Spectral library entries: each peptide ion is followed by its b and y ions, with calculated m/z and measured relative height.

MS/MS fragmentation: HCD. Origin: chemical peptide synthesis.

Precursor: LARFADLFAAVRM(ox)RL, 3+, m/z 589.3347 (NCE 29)
```text
• 132.102  31 y1
• 185.128  14 b2
• 288.203  3 y2
• 337.685  3 b6++
• 341.230  10 b3
• 435.238  3 y3
• 467.761  14 b8++
• 488.298  3 b4
• 490.279  17 y8++
• 503.279  14 b9++
• 546.821  100 y9++
• 559.335  38 b5
• 604.334  7 y10++
• 639.853  10 y11++
• 674.362  79 b6
• 713.387  24 y12++
• 787.446  41 b7
• 817.951  7 b14++
• 934.515  14 b8
```

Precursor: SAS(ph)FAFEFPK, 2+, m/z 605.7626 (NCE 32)
```text
• 147.113  17 y1
• 159.076  32 b2
• 244.166  99 y2
• 326.075  10 b3
• 369.695  3 y6++
• 391.234  44 y3
• 520.277  22 y4
• 667.345  92 y5
• 738.382  100 y6
• 885.451  29 y7
• 1052.449  12 y8
```

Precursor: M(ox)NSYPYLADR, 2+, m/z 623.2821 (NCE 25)
```text
• 175.119  5 y1
• 262.086  33 b2
• 290.146  4 y2
• 349.118  18 b3
• 361.183  10 y3
• 367.695  7 y6++
• 449.227  2 y7++
• 474.267  5 y4
• 512.181  7 b4
• 637.330  5 y5
• 734.383  100 y6
• 897.446  26 y7
• 984.479  21 y8
• 1098.521  4 y9
```

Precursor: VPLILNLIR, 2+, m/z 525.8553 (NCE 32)
```text
• 175.119  7 y1
• 197.128  21 b2
• 288.203  3 y2
• 310.213  13 b3
• 401.287  3 y3
• 423.297  5 b4
• 476.321  100 y8++
• 515.330  21 y4
• 628.414  59 y5
• 741.498  71 y6
• 854.582  54 y7
• 951.635  17 y8
```

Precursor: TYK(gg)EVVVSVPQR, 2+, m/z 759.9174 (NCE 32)
```text
• 175.119  10 y1
• 265.118  3 b2
• 303.178  2 y2
• 400.230  66 y3
• 499.299  14 y4
• 507.256  40 b3
• 586.331  61 y5
• 627.862  14 y10++
• 636.299  11 b4
• 685.399  70 y6
• 709.394  1 y11++
• 735.367  11 b5
• 784.468  94 y7
• 834.436  9 b6
• 883.536  77 y8
• 933.504  6 b7
• 1012.579  100 y9
• 1020.536  2 b8
• 1119.604  1 b9
• 1254.716  23 y10
```

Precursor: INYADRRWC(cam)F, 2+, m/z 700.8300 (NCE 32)
```text
• 166.086  11 y1
• 228.134  35 b2
• 326.117  9 y2
• 391.198  9 b3
• 412.703  100 y5++
• 445.236  19 b7++
• 505.735  4 y7++
• 512.196  5 y3
• 538.275  7 b8++
• 577.262  4 b5
• 587.267  8 y8++
• 618.291  13 b9++
• 644.288  12 y9++
• 668.297  8 y4
• 824.398  10 y5
```

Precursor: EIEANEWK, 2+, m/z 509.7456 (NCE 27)
```text
• 147.113  16 y1
• 243.134  13 b2
• 324.161  1 y5++
• 333.192  38 y2
• 372.177  2 b3
• 388.682  2 y6++
• 445.224  4 y7++
• 462.235  14 y3
• 576.278  38 y4
• 647.315  72 y5
• 776.357  100 y6
• 889.441  2 y7
```

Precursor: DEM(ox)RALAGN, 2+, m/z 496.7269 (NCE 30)
```text
• 133.061  100 y1
• 190.082  69 y2
• 245.077  11 b2
• 261.119  30 y3
• 310.129  10 b5++
• 366.671  7 b6++
• 374.203  3 y4
• 402.189  4 b7++
• 430.700  3 b8++
• 548.213  9 b4
• 601.342  8 y6
• 619.250  19 b5
• 732.334  64 b6
• 748.377  17 y7
• 803.372  76 b7
• 860.393  52 b8
```

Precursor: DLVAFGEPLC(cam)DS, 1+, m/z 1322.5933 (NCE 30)
```text
• 229.118  10 b2
• 328.187  18 b3
• 381.107  37 y3
• 399.224  13 b4
• 494.192  5 y4
• 546.292  3 b5
• 591.244  100 y5
• 603.314  4 b6
• 732.356  4 b7
• 777.308  2 y7
• 924.377  3 y8
```

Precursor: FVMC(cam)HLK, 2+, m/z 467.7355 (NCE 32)
```text
• 147.113  19 y1
• 247.144  19 b2
• 260.197  6 y2
• 344.667  6 y5++
• 394.201  6 y6++
• 397.256  23 y3
• 557.286  24 y4
• 688.327  100 y5
• 787.395  28 y6
```

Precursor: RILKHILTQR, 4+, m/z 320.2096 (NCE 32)
```text
• 175.119  49 y1
• 202.616  2 y3++
• 216.815  5 b5+++
• 270.192  25 b2
• 303.178  50 y2
• 324.719  25 b5++
• 381.261  23 b6++
• 383.277  16 b3
• 384.230  3 y6++
• 404.225  100 y3
• 511.371  46 b4
• 517.309  24 y4
• 630.393  16 y5
• 648.430  20 b5
• 761.514  2 b6
• 767.452  4 y6
```

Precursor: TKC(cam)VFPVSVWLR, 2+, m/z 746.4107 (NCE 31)
```text
• 175.119  7 y1
• 230.150  28 b2
• 288.203  2 y2
• 390.181  27 b3
• 428.756  2 y7++
• 474.282  3 y3
• 489.249  13 b4
• 502.290  2 y8++
• 573.351  2 y4
• 636.317  13 b5
• 660.383  6 y5
• 695.887  6 y11++
• 759.451  2 y6
• 832.439  2 b7
• 856.504  100 y7
• 1003.572  70 y8
• 1102.641  34 y9
• 1262.671  62 y10
```

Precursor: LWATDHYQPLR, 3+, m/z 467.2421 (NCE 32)
```text
• 175.119  23 y1
• 288.203  2 y2
• 300.171  15 b2
• 385.256  49 y3
• 407.222  46 y6++
• 464.735  20 y7++
• 513.314  35 y4
• 515.259  32 y8++
• 550.778  100 y9++
• 643.817  28 y10++
• 676.378  64 y5
• 813.437  19 y6
• 928.464  14 y7
• 1029.511  11 y8
• 1100.548  4 y9
```

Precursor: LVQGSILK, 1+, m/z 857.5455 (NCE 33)
```text
• 147.113  30 y1
• 213.160  27 b2
• 260.197  58 y2
• 341.218  47 b3
• 373.281  45 y3
• 398.240  36 b4
• 460.313  42 y4
• 485.272  83 b5
• 517.334  95 y5
• 598.356  40 b6
• 645.393  100 y6
• 711.440  12 b7
• 744.461  28 y7
```